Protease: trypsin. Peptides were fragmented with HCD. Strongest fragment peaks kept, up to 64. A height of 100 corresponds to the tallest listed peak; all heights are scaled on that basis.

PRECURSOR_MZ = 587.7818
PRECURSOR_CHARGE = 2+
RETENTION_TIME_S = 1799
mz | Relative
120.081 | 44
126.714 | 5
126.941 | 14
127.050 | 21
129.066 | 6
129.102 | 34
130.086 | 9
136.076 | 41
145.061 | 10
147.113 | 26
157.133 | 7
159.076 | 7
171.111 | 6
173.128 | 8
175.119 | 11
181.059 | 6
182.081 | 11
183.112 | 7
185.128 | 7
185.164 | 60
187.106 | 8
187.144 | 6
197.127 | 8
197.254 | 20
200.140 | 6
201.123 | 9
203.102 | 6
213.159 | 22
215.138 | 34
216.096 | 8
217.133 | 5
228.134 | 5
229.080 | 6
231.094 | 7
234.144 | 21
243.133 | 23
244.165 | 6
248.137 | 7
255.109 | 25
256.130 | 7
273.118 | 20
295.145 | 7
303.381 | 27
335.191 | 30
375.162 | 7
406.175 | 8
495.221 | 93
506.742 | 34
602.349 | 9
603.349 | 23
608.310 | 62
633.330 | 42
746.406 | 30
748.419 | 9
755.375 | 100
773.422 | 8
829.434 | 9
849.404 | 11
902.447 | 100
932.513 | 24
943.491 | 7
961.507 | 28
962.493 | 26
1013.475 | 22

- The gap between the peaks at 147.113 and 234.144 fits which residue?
  Measured gap 87.031 versus residue mass 87.032: a match to serine (S).

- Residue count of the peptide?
  Length: 10 residues.

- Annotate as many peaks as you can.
  imm. F at 120.081 | b_2-H2O at 127.050 | y_1-H2O at 129.102 | y_1-NH3 at 130.086 | b_2 at 145.061 | y_1 at 147.113 | int. SQ at 216.096 | y_2 at 234.144 | b_3-H2O at 255.109 | b_3 at 273.118 | int. FF at 295.145 | y_3 at 335.191 | y_4 at 495.221 | y_8-H2O²⁺ at 506.742 | y_5 at 608.310 | y_6 at 755.375 | y_7 at 902.447 | y_8-NH3 at 1013.475

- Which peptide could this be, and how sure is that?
  GSQFFIC[+57.0215]TSK (prob. 0.99)